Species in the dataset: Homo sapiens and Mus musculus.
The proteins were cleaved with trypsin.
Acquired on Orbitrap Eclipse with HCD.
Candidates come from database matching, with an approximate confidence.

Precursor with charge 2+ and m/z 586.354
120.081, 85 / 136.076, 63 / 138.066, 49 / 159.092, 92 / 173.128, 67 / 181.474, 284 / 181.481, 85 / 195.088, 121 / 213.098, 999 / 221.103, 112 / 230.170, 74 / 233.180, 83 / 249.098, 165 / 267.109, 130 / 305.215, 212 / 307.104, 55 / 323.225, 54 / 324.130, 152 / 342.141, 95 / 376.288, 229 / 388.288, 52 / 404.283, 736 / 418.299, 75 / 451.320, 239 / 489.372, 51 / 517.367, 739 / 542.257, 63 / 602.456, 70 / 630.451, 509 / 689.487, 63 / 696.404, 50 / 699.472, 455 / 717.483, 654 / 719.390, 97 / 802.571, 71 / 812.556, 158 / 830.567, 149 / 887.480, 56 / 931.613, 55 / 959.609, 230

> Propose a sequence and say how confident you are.
  (tmtpro)-VLLSLEHG (high, 99%)

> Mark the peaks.
y2 +HG at 213.098, y3 +E at 342.141, y5 +SL at 542.257, b1 +(tmtpro)-V at 404.283, b2 +L at 517.367, b3 +L at 630.451, b4 +S at 717.483, b5 +L at 830.567, b6 +E at 959.609, y2-H2O at 195.088, y3-H2O at 324.130, b4-H2O at 699.472, b5-H2O at 812.556, a1 at 376.288, a2 at 489.372, a3 at 602.456, a4 at 689.487, a5 at 802.571, a6 at 931.613, internal EH-H2O at 249.098, internal EH at 267.109, cleaved tag at 305.215

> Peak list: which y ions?
y2, y3 and y5.

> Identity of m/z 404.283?
At m/z 404.283: b1, corresponding to the first residue (V), charge 1+.

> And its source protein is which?
Fatty acid synthase (FASN, P49327, Homo sapiens), residues 344 to 351 (shared; other genes: 1).

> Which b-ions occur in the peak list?
b1, b2, b3, b4, b5 and b6.